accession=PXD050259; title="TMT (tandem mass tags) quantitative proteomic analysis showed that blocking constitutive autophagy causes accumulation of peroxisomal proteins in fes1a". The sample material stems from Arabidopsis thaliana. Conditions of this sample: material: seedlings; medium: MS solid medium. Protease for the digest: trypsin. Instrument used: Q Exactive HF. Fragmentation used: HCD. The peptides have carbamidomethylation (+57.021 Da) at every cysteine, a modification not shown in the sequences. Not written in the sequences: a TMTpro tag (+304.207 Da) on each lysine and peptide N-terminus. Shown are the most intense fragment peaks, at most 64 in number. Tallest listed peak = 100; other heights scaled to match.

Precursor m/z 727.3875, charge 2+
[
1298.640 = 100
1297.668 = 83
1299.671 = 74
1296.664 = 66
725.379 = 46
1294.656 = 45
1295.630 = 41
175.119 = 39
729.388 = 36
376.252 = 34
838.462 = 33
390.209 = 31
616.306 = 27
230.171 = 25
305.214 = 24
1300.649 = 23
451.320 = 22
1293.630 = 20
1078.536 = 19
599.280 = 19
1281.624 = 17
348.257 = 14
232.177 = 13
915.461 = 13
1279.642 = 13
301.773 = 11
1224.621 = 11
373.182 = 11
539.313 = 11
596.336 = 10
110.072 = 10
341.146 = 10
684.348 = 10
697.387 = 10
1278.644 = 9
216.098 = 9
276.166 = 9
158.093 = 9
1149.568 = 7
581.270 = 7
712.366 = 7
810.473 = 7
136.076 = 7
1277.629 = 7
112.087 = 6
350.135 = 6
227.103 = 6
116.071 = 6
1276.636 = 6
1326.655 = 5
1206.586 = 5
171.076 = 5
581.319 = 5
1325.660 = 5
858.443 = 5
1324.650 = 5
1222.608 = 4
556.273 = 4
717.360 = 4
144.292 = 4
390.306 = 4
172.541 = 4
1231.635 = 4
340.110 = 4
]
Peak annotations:
| m/z | ion |
|---|---|
| 175.119 | y1 |
| 276.166 | y2 |
| 390.209 | y3 |
| 616.306 | y5 |
| 729.388 | y6 |
| 915.461 | y8 |
| 376.252 | b1 |
| 539.313 | b2 |
| 596.336 | b3 |
| 725.379 | b4 |
| 838.462 | b5 |
| 1279.642 | b9 |
| 158.093 | y1-17 |
| 373.182 | y3-17 |
| 599.280 | y5-17 |
| 712.366 | y6-17 |
| 348.257 | a1 |
| 697.387 | a4 |
| 810.473 | a5 |
| 341.146 | internal-PEN |
| 350.135 | internal-YGE |
| 112.087 | immonium R-17 |
| 136.076 | immonium Y |
| 305.214 | cleaved tag |
ID: AYGELPENTR (prob. 0.99)
Mods: only the fixed ones; Elemental formula: C57[13C]7H101N15[15N]2O21; Calculated mass: 1452.7533 Da; Precursor mass error: +4.9 ppm; Explained intensity: 38%; Cleavages seen: 8 of 9; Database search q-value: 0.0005; Observed mass: 1452.760 Da; Residues the ladder does not order: P6-E7